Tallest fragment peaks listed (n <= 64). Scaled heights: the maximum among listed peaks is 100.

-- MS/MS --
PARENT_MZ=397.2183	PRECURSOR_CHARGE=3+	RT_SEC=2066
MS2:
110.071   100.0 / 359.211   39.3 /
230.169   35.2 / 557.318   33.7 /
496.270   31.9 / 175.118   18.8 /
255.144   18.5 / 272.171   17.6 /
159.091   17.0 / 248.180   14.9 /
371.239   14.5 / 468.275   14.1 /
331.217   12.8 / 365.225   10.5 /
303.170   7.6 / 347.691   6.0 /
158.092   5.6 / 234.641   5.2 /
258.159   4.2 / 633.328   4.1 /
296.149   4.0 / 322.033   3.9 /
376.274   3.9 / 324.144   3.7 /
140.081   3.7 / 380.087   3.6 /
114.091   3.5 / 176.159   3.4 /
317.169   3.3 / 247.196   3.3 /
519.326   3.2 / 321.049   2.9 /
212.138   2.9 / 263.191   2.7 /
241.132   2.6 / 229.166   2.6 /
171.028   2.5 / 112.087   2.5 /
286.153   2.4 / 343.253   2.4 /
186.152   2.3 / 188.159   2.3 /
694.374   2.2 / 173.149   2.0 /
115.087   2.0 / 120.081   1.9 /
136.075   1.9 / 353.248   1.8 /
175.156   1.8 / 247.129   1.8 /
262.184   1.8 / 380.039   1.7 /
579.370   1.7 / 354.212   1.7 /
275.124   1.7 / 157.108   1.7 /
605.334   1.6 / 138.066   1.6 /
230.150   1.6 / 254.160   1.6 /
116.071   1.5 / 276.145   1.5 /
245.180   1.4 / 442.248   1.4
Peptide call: [TMT6plex]-EHHWVPR [almost certain, 99%]
Modified residues: a TMT 6/10/11-plex tag on the N-terminus
Monoisotopic mass: 1188.6355 Da
Backbone bonds with an ion: 6 of 6
Interpreted peaks:
175.12 → y1 +R
272.17 → y2 +P
371.24 → y3 +V
557.32 → y4 +W
694.37 → y5 +H
347.69 → y5++
359.21 → b1 +[TMT6plex]-E
496.27 → b2 +H
633.33 → b3 +H
317.17 → b3++
157.11 → y1-H2O
158.09 → y1-NH3
254.16 → y2-H2O
255.14 → y2-NH3
354.21 → y3-NH3
331.22 → a1
468.28 → a2
605.33 → a3
247.13 → internal HH-CO
258.16 → internal WV-CO
275.12 → internal HH
286.15 → internal WV
296.15 → internal HW-CO
324.14 → internal HW
110.07 → immonium H
112.09 → immonium R-NH3
159.09 → immonium W
230.17 → intact tag

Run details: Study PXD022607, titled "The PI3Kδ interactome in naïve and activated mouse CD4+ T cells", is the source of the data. The material is from Mus musculus. The sample: material: CD4+ T cell blasts; extract: streptavidin affinity purification; mixed: p110δ-AviTag vs control pull-down, unstimulated vs TCR-stimulated. The peptides come from proteins digested with trypsin. Acquisition: HCD on Q Exactive Plus.